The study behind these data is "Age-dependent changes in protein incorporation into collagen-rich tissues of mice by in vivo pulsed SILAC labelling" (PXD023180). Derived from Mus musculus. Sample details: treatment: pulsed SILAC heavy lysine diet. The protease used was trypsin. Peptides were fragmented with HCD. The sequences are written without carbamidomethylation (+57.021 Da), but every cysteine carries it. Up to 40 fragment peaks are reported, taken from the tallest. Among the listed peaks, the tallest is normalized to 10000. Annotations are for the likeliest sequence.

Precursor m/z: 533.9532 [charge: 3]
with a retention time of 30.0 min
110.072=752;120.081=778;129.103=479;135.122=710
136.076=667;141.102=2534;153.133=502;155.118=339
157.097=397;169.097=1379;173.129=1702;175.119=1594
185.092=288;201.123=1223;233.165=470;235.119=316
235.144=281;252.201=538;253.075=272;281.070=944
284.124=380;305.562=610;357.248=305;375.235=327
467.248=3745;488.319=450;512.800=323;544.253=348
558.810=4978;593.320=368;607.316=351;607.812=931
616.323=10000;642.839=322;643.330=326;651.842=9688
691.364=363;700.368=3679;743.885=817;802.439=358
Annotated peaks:
141.102: internal-PA-CO
157.097: internal-SP-CO
169.097: internal-PA
173.129: a2
175.119: y1
185.092: internal-SP
201.123: b2
284.124: internal-PAD
375.235: y3
467.248: y13+++
488.319: y4
558.810: y10++
607.316: y11-H2O++
607.812: y11-NH3++
616.323: y11++
642.839: y12-H2O++
643.330: y12-NH3++
651.842: y12++
691.364: y13-H2O++
700.368: y13++
743.885: y14++
802.439: y7
Best match: LSPADGTRGQEITVR
P(correct): 0.99
PTMs: none
Calculated mass: 1598.8376 Da
Error: +0.1 ppm
Explained intensity: 84%
Protein: Collagen alpha-1(XII) chain (Col12a1, Q60847)
Residues: 2239-2253
Order not shown by the fragments: G6-R8, G9-E11, T13-V14